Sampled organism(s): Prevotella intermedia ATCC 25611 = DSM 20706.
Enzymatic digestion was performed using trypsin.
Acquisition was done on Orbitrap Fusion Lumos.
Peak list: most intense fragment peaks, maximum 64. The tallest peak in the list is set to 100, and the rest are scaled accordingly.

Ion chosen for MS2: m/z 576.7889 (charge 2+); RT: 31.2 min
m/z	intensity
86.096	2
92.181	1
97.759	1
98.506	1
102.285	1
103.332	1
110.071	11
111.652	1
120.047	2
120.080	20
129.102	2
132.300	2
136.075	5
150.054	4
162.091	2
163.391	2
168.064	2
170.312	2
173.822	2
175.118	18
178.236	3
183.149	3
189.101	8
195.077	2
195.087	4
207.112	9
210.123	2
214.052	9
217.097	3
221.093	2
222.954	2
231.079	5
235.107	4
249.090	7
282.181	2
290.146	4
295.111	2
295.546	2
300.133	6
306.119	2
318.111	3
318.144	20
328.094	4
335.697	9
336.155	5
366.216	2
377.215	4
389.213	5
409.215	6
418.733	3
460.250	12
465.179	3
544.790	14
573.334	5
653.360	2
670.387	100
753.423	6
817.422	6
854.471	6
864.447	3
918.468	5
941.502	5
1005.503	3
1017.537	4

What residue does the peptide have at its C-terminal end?
Arginine (R).

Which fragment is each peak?
  175.118 y1 +R
  290.146 y2 +D
  389.213 y3 +V
  460.250 y4 +A
  573.334 y5 +I
  670.387 y6 +P
  335.697 y6(2+)
  817.422 y7 +M[Oxidation]
  409.215 y7(2+)
  918.468 y8 +T
  1005.503 y9 +S
  235.107 b2 +FS
  336.155 b3 +T
  653.360 y6-17
  753.423 y7-64
  377.215 y7-64(2+)
  854.471 y8-64
  941.502 y9-64
  217.097 b2-18
  318.144 b3-18
  465.179 b4-18
  207.112 a2
  544.790 prec-64(2+)
  221.093 TM[Oxidation]-28 internal
  231.079 TM[Oxidation]-18 internal
  249.090 TM[Oxidation] internal
  282.181 PIA internal
  86.096 imm(L/I)
  120.080 imm(F)

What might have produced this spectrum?
FSTM[Oxidation]PIAVDR
Chance of being right: 99%
Competing matches: none found

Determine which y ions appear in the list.
y1, y2, y3, y4, y5, y6, y7, y8 and y9.